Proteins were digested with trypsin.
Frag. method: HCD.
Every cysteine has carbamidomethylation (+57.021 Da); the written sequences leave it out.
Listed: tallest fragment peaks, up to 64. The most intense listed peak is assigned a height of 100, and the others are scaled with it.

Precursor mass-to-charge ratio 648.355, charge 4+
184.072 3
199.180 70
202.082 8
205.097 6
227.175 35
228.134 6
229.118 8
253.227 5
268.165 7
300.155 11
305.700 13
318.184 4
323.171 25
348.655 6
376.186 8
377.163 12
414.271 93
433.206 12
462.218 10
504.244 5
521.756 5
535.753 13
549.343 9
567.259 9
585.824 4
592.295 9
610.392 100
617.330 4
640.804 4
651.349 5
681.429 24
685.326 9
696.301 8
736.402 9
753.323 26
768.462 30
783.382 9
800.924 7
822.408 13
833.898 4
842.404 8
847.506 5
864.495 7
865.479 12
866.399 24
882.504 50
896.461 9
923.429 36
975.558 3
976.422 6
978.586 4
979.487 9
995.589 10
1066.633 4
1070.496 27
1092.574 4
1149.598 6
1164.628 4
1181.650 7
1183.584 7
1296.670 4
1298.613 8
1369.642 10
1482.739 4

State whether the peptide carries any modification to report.
Yes, namely oxidation on M7.

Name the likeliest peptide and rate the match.
IIPPQPM[+15.9949]EGLGFLDALNSAPVPGIK - 99%

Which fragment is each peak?
y6 = 610.392, y4 = 414.271, a2 = 199.180, y9 = 882.504, b2 = 227.175, y8 = 768.462, internal PPQ = 323.171, y7 = 681.429, y6^2 = 305.700, y9-NH3 = 865.479, internal GFLD = 433.206, internal EGL = 300.155, y10 = 995.589, b5 = 549.343, b9 = 979.487, internal PPQPM[+15.9949] = 567.259, internal PPQPM[+15.9949]E = 696.301, internal FLD = 376.186, internal LD = 229.118, internal NS = 202.082, y12 = 1181.650, y9-H2O = 864.495, internal APV = 268.165, b11 = 1149.598, internal LN = 228.134, internal GF = 205.097, y11 = 1066.633, b10 = 1092.574, y12-NH3 = 1164.628, internal LGF = 318.184, b12 = 1296.670, internal NS-H2O = 184.072

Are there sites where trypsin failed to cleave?
None.

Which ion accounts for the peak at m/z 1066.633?
m/z 1066.633 is due to y11, that is, the last 11 residues (ALNSAPVPGIK), charge 1+.

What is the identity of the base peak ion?
m/z 610.392 is assigned as y6, that is, the last 6 residues (PVPGIK), charge 1+.

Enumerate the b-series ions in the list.
b2, b5, b9, b10, b11 and b12.